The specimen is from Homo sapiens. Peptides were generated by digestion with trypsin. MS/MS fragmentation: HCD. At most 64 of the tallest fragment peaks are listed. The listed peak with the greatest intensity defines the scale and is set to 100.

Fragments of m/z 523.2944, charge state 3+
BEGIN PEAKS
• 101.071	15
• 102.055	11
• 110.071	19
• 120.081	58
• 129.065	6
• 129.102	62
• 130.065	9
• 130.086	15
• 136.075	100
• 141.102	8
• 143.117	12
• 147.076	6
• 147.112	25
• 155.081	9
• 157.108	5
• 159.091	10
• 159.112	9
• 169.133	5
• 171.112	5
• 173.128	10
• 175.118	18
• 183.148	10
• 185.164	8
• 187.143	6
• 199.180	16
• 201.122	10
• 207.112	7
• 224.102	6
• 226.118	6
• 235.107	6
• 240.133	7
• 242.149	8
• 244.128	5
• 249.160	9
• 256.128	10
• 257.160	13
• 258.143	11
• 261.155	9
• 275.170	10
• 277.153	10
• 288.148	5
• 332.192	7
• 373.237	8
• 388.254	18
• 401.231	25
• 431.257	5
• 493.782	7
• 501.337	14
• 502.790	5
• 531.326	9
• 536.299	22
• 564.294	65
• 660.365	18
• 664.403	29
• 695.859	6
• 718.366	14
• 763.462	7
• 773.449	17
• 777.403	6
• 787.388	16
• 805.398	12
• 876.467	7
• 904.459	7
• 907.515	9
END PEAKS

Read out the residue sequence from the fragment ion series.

Precursor neutral mass is 1566.861 Da (m/z 523.2944, charge state 3+).

y series | from C-terminus | start H2O + H+ (19.018):
y1 147.112: +128.094 = K
y2 275.170: +128.058 = Q
y3 388.254: +113.084 = L/I
y4 501.337: +113.083 = L/I
y5 664.403: +163.066 = Y
y6 763.462: +99.059 = V
y8 907.515: +144.053 = possibly G + S
Subtract the last y ion from the whole peptide (MH+): 660.35 = unidentified residues

b ladder (N-terminus first), start = proton (1.007):
b2 288.148: +287.141 = possibly M + R, or T + W
b3 401.231: +113.083 = L/I
b4 564.294: +163.063 = Y
b6 718.366: +154.072 = possibly G + P
b7 805.398: +87.032 = S
b8 904.459: +99.061 = V

The complement of y 907.515 lies 97.07 from b 564.294: P
The complement of y 907.515 lies 57.01 from b 718.366: G

So far the sequence reads (287.141 Da)LYPGSVYLLQK, with masses in place of the unread parts. L = Leu or Ile.

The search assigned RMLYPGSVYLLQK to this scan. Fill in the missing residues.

287.141 = RM (calculated 287.142)
Its calculated mass is 1566.859 Da, and the precursor gives 1566.861.

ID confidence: 99%
Fragment annotation: 136.075 (Y immonium); 564.294 (b4); 129.102 (y1-H2O); 664.403 (y5); 401.231 (b3); 147.112 (y1); 536.299 (a4); 388.254 (y3); 787.388 (b7-H2O); 101.071 (Q immonium); 130.086 (y1-NH3); 718.366 (b6); 501.337 (y4); 257.160 (y2-H2O); 805.398 (b7); 258.143 (y2-NH3); 275.170 (y2); 277.153 (internal LY); 249.160 (internal LY-CO); 155.081 (internal PG); 907.515 (y8); 373.237 (a3); 242.149 (internal LQ); 493.782 (y9-H2O^2+); 763.462 (y6); 904.459 (b8); 876.467 (a8); 777.403 (a7); 226.118 (internal GSV-H2O); 244.128 (internal GSV); 502.790 (y9^2+); 288.148 (b2)